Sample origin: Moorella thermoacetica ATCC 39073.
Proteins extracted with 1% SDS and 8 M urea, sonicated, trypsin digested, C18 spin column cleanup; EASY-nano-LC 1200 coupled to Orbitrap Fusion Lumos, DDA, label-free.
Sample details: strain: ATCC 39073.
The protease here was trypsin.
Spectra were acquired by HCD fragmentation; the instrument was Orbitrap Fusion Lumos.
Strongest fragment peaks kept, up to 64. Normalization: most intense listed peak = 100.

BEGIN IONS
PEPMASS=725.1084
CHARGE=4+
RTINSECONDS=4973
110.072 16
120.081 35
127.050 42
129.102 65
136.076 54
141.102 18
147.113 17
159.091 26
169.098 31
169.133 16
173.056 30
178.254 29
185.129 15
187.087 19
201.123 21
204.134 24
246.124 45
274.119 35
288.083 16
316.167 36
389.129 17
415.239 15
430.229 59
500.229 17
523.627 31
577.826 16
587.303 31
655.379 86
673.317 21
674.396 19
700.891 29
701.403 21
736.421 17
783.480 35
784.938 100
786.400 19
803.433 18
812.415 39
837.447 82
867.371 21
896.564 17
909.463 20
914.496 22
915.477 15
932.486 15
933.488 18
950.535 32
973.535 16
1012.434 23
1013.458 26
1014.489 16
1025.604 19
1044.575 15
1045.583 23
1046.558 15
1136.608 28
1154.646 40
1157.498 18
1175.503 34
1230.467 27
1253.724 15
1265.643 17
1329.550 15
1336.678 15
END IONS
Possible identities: {"GDDTWQGHEGFVPAFVEELKPKPEGK": "near certain, 99%"}
Modified residues: none; Formula: C132H193N33O41; Calculated mass: 2896.4032 Da; Mass error: +0.5 ppm; Matched intensity: 45%; From protein: Oxidoreductase FAD/NAD(P)-binding protein (Moth_0816, Q2RKA6); Residues: 179-204; Organism: Moorella thermoacetica; Precursor neutral mass: 2896.404 Da; Order not shown by the fragments: G1-D2, W5-F11, P21-K22, P23-E24
Peak identities:
y(14)(2+) 784.938
y(6) 655.379
y(1)-18 129.102
y(4) 430.229
y(10) 1154.646
int PAF 316.167
immonium F 120.081
y(7) 783.480
y(14)(3+) 523.627
b(2) 173.056
y(12)(2+) 700.891
b(11) 1230.467
immonium W 159.091
y(2) 204.134
int PAFVEE 673.317
y(9) 1025.604
y(1) 147.113
y(8) 896.564
y(13)(2+) 736.421
b(4) 389.129
b(3) 288.083
immonium H 110.072
y(10)(2+) 577.826
y(11) 1253.724
b(12) 1329.550